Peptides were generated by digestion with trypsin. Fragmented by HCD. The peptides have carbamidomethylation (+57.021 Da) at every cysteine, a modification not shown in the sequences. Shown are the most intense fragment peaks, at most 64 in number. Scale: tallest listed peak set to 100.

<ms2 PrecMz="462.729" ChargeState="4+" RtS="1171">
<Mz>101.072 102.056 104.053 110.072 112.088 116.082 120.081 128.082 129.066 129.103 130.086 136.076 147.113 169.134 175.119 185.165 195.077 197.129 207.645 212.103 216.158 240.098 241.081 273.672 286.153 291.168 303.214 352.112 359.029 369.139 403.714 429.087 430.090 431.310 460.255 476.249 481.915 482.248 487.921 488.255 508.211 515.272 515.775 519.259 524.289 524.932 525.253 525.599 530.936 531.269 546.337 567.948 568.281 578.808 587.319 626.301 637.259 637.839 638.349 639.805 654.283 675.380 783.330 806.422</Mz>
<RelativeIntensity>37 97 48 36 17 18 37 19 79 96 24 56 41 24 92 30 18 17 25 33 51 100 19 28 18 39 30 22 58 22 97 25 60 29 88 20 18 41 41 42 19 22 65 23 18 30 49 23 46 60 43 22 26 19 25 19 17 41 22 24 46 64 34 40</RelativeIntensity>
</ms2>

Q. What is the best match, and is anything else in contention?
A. EQEREEQLMEDKKR
ID confidence: confident, 99%

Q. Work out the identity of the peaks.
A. 101.072 is imm(Q), 102.056 is a1, 104.053 is imm(M), 112.088 is imm(R-NH3), 175.119 is y1, 207.645 is y3-NH3^2, 216.158 is y3^2, 240.098 is b2-H2O, 241.081 is b2-NH3, 273.672 is y4^2, 286.153 is internal ER, 303.214 is y2, 369.139 is b3-H2O, 403.714 is y6^2, 431.310 is y3, 460.255 is y7^2, 487.921 is y11^3, 488.255 is y11^3+i, 515.775 is y8-NH3^2, 524.289 is y8^2, 530.936 is y12^3, 531.269 is y12^3+i, 546.337 is y4, 654.283 is b5-H2O, 675.380 is y5, 783.330 is b6-H2O, 806.422 is y6

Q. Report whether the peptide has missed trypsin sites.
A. The peptide has 3, after R4, K12 and K13.

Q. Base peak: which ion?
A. The peak at m/z 240.098 belongs to b2-H2O, i.e. the first 2 residues (EQ), charge 1+ after loss of water.

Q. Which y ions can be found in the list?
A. y1, y2, y3, y4, y5, y6, y7, y8, y11 and y12.

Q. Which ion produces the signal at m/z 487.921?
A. The peak at m/z 487.921 comes from y11^3, that is, the last 11 residues (REEQLMEDKKR), charge 3+.